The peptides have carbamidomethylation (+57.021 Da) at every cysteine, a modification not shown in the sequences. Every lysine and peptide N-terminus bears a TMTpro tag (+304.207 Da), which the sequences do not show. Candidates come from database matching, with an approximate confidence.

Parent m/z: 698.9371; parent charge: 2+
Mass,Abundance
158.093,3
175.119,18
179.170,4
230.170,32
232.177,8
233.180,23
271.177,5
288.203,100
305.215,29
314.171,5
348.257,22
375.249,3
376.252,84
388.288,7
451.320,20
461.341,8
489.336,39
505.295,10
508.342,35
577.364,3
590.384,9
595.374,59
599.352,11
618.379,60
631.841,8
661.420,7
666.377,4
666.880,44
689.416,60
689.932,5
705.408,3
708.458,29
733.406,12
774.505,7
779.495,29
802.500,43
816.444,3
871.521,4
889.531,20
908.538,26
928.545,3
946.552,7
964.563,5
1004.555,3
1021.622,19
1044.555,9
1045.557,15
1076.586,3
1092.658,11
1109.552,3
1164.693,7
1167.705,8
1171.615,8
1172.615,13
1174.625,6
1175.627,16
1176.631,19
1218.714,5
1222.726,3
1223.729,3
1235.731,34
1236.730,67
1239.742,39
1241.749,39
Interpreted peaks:
y(1) +K	451.320
y(2) +G	508.342
y(3) +S	595.374
y(4) +L	708.458
y(5) +A	779.495
y(6) +E	908.538
y(7) +I	1021.622
b(1) +A	376.252
b(2) +I	489.336
b(3) +E	618.379
b(4) +A	689.416
b(5) +L	802.500
b(6) +S	889.531
b(7) +G	946.552
y(3)-H2O	577.364
b(6)-H2O	871.521
b(7)-H2O	928.545
a(1)	348.257
a(2)	461.341
a(3)	590.384
a(4)	661.420
a(5)	774.505
p-H2O^2	689.932
int(IEA)	314.171
cleaved tag	305.215
Potential peptides:
  AIEALSGK (99%)
Calculated monoisotopic mass: 1395.8583 Da
Mass error: +1.0 ppm
Matched intensity: 51%
Backbone bonds with an ion: 7 of 7
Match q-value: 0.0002
From protein: Insulin-like growth factor 2 mRNA-binding protein 3 (IGF2BP3, O00425)
Organism: Homo sapiens
Order not shown by the fragments: none

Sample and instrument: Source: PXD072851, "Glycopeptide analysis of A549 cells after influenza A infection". Sample conditions: organism: Homo sapiens; influenza A virus; strain: A549; material: cells; fraction: F14. Protease for the digest: trypsin. The technique used to fragment the peptides was HCD.